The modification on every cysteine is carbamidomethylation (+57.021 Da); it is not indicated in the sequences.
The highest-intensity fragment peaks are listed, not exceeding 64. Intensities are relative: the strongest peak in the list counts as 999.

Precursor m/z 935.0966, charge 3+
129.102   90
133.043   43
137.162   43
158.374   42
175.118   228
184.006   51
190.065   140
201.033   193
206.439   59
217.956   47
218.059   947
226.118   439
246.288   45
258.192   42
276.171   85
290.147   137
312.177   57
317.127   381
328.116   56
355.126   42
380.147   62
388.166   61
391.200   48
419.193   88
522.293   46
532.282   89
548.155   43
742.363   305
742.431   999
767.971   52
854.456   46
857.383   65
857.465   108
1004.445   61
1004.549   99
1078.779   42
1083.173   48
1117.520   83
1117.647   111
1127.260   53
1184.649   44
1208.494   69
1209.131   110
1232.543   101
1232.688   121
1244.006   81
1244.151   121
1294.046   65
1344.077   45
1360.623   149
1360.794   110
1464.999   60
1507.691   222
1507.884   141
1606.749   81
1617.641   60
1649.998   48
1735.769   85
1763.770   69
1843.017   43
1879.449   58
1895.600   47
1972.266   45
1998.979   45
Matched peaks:
* 175.118 = y1 +R
* 290.147 = y2 +D
* 419.193 = y3 +E
* 532.282 = y4 +I
* 218.059 = b2 +GC
* 317.127 = b3 +V
* 388.166 = b4 +A
* 190.065 = a2
* 380.147 = int. ESY
* 391.200 = int. FKD
* 133.043 = immonium C(cam)
Top candidate: GCVAGDEESYEVFKDLFDPIIEDR
Match probability: 0.90
Could also be: none
Mods: only the fixed ones
Error: -0.5 ppm
Matched intensity: 29%
Backbone bonds with an ion: 7 of 23
Protein match: Creatine kinase B-type (CKB, P12277)
Location: 73-96

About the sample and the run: The sample was taken from Homo sapiens. Fragmentation used: HCD.